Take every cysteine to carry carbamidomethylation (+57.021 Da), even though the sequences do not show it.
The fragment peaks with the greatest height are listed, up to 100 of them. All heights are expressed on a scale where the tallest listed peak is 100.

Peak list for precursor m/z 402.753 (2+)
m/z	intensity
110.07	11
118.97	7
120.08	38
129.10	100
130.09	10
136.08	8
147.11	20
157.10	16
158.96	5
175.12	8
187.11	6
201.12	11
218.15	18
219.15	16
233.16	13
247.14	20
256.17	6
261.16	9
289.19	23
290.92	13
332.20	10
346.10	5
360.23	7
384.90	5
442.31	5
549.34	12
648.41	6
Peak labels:
| m/z | ion |
|---|---|
| 147.11 | y1 |
| 218.15 | y2 |
| 289.19 | y3 |
| 549.34 | y5 |
| 648.41 | y6 |
| 157.10 | b2 |
| 256.17 | b3 |
| 130.09 | y1-NH3 |
| 201.12 | y2-NH3 |
| 129.10 | a2 |
| 219.15 | int. VF-CO |
| 233.16 | int. FI-CO |
| 247.14 | int. VF |
| 261.16 | int. FI |
| 332.20 | int. FIA |
| 360.23 | int. VFI |
| 120.08 | imm. F |
Top hit: GVVFIAAK
Conf.: 85%
Close rivals: GVFIVAAK (prob. 10%)
Formula: C39H65N9O9; Explained intensity: 82%; Bonds covered: 5 of 7; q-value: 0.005; Protein: Cathepsin D (Ctsd, P24268); Position in protein: 182-189; Cleavage: one end was not made by the enzyme

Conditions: The analysed material came from Rattus norvegicus. Sample details: method: nanoLC-MS/MS, data-dependent acquisition, label-free. The proteins underwent trypsin digestion.